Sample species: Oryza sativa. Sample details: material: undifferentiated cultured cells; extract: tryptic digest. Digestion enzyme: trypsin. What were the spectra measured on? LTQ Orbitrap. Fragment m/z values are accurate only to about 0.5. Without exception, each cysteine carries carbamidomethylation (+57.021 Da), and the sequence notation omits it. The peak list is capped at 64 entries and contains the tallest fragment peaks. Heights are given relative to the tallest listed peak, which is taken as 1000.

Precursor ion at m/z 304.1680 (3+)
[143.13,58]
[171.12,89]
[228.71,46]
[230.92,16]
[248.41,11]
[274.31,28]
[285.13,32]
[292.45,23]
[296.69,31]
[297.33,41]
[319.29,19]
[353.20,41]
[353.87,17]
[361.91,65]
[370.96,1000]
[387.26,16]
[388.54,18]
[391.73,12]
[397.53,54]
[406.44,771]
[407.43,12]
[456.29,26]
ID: VAFHHATK
Confidence: almost certain, 99%
Mass error: +0.1 ppm | Bonds covered: 4 of 7 | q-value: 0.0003 | Observed mass: 909.482 Da
Peak identities: a2+ at 143.13 | b2+ at 171.12 | b5++ at 296.69 | y6++ at 370.96 | y7++ at 406.44 | y4+ at 456.29